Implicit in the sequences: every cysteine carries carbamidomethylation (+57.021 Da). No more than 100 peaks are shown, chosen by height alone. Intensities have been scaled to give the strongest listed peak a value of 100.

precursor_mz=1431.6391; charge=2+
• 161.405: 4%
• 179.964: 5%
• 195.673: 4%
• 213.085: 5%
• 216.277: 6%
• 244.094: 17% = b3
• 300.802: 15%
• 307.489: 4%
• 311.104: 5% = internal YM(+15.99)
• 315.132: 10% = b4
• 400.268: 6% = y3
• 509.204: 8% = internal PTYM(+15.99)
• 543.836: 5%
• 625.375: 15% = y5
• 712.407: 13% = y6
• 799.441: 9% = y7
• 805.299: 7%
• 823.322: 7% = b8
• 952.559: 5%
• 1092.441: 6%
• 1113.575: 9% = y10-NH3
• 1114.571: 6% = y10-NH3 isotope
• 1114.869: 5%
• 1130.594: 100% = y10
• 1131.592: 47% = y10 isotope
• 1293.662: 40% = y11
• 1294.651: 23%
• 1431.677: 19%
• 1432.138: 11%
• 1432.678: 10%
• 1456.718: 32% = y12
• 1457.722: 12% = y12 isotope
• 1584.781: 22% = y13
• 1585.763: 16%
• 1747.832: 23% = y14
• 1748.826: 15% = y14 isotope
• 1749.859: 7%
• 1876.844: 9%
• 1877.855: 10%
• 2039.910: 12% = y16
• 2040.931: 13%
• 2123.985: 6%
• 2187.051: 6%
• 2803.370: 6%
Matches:
1. DAGAPTYM(+15.99)YEYQYYPSFSSPQRPK, probability 0.99
Modified residues: oxidation on M8
Elemental formula: C131H180N30O41S
Monoisotopic mass: 2861.2643 Da
Bond coverage: 12 of 23
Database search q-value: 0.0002
Protein: Liver carboxylesterase 1F (Ces1f, Q64573)
Species: Rattus norvegicus
Residues the ladder does not order: D1-G3, P5-M8, Y9-E10, P15-F17, P20-Q21, R22-K24

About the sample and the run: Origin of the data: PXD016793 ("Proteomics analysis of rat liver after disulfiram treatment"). The sample was prepared from Rattus norvegicus. The sample: strain: Sprague-Dawley; material: liver; treatment: none (standard diet alone); dose: 0 mg/kg body weight; medium: standard diet; time: 12 weeks. Digested with trypsin. Mass spectrometer: Q Exactive. Fragmentation method: HCD.